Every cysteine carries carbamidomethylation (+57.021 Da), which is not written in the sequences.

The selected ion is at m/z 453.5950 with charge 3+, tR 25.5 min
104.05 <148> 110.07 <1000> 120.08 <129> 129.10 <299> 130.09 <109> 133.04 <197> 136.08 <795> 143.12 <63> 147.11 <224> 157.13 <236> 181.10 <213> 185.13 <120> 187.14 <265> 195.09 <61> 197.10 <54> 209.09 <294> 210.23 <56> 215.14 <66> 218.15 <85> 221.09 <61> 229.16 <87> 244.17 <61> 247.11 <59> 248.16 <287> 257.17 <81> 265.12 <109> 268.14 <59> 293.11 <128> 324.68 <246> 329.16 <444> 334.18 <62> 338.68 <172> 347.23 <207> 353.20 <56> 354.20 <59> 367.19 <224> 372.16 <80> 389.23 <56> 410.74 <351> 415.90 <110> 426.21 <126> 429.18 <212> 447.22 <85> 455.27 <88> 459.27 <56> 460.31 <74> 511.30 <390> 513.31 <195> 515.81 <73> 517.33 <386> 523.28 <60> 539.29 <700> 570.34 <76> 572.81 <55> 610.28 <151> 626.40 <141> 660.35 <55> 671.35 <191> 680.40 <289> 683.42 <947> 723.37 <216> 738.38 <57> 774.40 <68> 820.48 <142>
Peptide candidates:
- GRDPLHGIQRPL - 99%
Mods: none
Error: +3.9 ppm
Matched intensity: 42%
Source protein: Uncharacterized protein LOC116296656 (LOC116296656, A0A6P8I6C6)
Protein positions: 82-93
Cleavage: one end was not made by the enzyme
Assigned peaks: immonium H 110.07, b(2)-NH3 197.10, y(2) 229.16, b(3) 329.16, b(6)²⁺ 338.68, b(7)²⁺ 367.19, y(7)²⁺ 410.74, b(4) 426.21, int GIQR 455.27, a(5) 511.30, y(4) 513.31, y(9)²⁺ 515.81, b(5) 539.29, y(5) 626.40, y(6) 683.42, y(7) 820.48

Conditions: In terms of species, the sample is from Actinia fragacea. Protease: trypsin. Spectra were recorded on Q Exactive HF using HCD fragmentation.